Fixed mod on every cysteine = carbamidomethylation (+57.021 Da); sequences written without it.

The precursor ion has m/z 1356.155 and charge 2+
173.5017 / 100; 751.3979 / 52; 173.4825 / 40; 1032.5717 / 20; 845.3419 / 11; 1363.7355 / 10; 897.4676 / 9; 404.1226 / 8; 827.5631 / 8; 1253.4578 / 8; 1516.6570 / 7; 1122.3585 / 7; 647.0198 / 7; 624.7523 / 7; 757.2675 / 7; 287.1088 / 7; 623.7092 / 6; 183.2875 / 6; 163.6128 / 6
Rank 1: NECLEAGALFQDPSFPALPSSLGYK - 60%; or anything else - 40%
Neutral mass: 2710.295 Da
Fragment assignments: 404.12: b3, 751.40: y7, 845.34: b8, 1032.57: y10, 1363.74: y13

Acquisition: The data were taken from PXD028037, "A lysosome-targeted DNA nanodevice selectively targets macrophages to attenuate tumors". The sample comes from Mus musculus. Peptides were produced with trypsin as the protease. How were the spectra acquired? On Orbitrap Fusion Lumos, using HCD.